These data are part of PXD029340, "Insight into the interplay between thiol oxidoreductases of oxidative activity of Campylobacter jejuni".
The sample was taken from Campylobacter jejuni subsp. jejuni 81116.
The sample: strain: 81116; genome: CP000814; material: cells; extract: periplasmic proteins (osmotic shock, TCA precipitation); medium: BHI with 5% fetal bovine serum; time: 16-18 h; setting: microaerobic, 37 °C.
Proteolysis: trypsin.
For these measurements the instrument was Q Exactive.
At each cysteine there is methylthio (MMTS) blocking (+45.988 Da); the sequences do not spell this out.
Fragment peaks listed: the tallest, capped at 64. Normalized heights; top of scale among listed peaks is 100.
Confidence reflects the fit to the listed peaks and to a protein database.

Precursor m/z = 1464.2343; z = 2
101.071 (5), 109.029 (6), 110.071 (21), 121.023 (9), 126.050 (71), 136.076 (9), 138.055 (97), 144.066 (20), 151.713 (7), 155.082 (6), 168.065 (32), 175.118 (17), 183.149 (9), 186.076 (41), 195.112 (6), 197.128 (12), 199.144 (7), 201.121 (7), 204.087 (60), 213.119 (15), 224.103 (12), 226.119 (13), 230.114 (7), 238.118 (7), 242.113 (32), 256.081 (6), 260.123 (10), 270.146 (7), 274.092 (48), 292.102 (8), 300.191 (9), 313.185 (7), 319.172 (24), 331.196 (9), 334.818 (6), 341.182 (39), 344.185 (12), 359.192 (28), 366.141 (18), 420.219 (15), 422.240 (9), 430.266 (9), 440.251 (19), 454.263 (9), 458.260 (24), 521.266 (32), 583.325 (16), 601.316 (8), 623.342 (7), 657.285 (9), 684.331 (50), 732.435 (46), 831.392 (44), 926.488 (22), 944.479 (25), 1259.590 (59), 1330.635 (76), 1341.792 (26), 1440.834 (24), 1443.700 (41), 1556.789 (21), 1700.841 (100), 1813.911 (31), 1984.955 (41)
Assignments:
immonium Q 101.071
immonium Y 136.076
y1 175.118
internal-VV 199.144
internal-TV 201.121
b3-H2O 242.113
b3 260.123
internal-TVV 300.191
y3 319.172
a4 331.196
b4-H2O 341.182
b4 359.192
y4 420.219
a5 430.266
b5-H2O 440.251
b5 458.260
y5 521.266
y6 684.331
y7 831.392
y8 944.479
y11 1259.590
y12 1330.635
y13 1443.700
y14 1556.789
y16 1700.841
y17 1813.911
Peptide: ASTVVIEDQGNLGSLLAGEEIFYTTGSR
Reliability: low
Other candidates: ASTVVIEDQGNIGSLLAGEEIFYTTGSR (low)
Leucine and isoleucine cannot be told apart here.
Observed mass: 2926.454 Da